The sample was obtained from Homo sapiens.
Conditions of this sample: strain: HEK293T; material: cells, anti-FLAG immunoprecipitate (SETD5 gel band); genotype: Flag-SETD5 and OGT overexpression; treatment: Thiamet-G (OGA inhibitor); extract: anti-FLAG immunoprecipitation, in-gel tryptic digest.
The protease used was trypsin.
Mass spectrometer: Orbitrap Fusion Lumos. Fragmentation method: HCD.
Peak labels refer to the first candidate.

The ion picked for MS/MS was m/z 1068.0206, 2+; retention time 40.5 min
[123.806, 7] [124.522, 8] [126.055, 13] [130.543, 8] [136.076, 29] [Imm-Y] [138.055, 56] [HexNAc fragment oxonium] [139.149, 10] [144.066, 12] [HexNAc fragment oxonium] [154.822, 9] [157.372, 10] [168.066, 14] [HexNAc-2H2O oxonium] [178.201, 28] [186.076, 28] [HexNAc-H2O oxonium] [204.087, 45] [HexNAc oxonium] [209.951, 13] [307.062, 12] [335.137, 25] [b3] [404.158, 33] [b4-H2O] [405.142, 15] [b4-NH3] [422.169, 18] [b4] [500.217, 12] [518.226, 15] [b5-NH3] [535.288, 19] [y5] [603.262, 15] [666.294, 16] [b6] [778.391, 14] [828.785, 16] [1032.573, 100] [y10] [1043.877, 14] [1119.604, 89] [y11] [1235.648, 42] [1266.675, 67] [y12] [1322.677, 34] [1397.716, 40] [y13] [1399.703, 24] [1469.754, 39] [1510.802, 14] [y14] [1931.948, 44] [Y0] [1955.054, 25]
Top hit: NGYSLMFSPVTSLTTASR with O-linked sugar of composition HexNAc1 (+203.079 Da); the site is not settled (90%)
Measured neutral mass: 2134.027 Da